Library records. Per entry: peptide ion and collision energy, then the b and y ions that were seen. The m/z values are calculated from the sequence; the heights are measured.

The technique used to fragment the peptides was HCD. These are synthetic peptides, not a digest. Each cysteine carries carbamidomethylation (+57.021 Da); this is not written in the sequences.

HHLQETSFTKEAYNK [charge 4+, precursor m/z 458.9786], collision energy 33
131.081 9 y2 2+
138.066 6 b2 2+
147.113 38 y1
258.638 25 b4 2+
261.156 28 y2
275.125 100 b2
323.159 15 b5 2+
373.683 5 b6 2+
376.701 7 y6 2+
388.209 22 b3
424.219 15 y3
427.224 10 y7 2+
495.256 22 y4
500.759 13 y8 2+
516.268 21 b4
544.275 18 y9 2+
594.798 7 y10 2+
624.299 28 y5
645.310 12 b5
659.320 8 y11 2+
705.344 4 b12 2+
752.394 13 y6
853.441 14 y7

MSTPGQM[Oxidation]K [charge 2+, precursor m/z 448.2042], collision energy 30
147.113 23 y1
219.080 20 b2
288.644 41 y5 2+
294.148 7 y2
339.168 8 y6 2+
479.228 20 y4
576.281 100 y5
677.329 21 y6
764.361 29 y7

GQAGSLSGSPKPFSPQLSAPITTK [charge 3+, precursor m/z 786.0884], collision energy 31
147.113 8 y1
186.087 100 b2
248.160 14 y2
257.124 27 b3
314.146 9 b4
349.208 31 y3
401.178 9 b5
462.292 1 y4
479.782 1 y9 2+
514.262 8 b6
528.308 41 y10 2+
559.345 65 y5
571.824 4 y11 2+
601.294 4 b7
607.812 1 b13 2+
630.382 17 y6
693.885 13 y13 2+
699.854 1 b15 2+
717.414 38 y7
745.348 3 b9
757.932 4 y14 2+
763.884 2 b16 2+
806.459 18 y15 2+
830.498 27 y8
849.975 7 y16 2+
878.486 21 y17 2+
922.002 47 y18 2+
958.557 7 y9
978.544 20 y19 2+
1022.060 11 y20 2+
1050.570 24 y21 2+
1055.609 25 y10
1086.089 29 y22 2+
1142.642 9 y11
1214.616 2 b13
1289.710 2 y12
1301.648 5 b14
1386.763 29 y13
1514.858 1 y14
1611.911 3 y15

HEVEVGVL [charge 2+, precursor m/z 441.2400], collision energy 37
132.102 100 y1
231.170 7 y2
248.114 3 b4 2+
267.109 94 b2
366.177 44 b3
495.220 67 b4
594.288 10 b5
651.310 44 b6
750.378 2 b7

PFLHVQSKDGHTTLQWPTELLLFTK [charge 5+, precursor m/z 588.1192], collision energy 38
147.113 64 y1
245.128 80 b2
248.160 88 y2
358.213 31 b3
361.703 12 b6 2+
395.229 100 y3
405.219 11 b7 2+
416.216 9 b11 3+
449.898 12 b12 3+
483.581 28 b13 3+
495.271 58 b4
508.313 91 y4
521.276 26 b14 3+
526.780 8 b9 2+
531.316 11 y9 2+
563.962 23 b15 3+
594.340 38 b5
621.397 65 y5
623.820 19 b11 2+
674.344 12 b12 2+
722.398 21 b6
724.868 23 b13 2+
734.481 42 y6
781.410 37 b14 2+
809.430 12 b7
810.425 10 b21 3+
845.439 52 b15 2+
863.524 34 y7
938.479 25 b16 2+
964.571 28 y8
1052.552 11 b9
1061.624 12 y9

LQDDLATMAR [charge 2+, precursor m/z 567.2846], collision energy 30
175.119 7 y1
242.150 25 b2
246.156 3 y2
357.177 5 b3
377.197 5 y3
472.204 7 b4
478.244 18 y4
510.743 2 y9 2+
549.281 30 y5
662.365 22 y6
777.392 20 y7
892.419 100 y8
1020.478 9 y9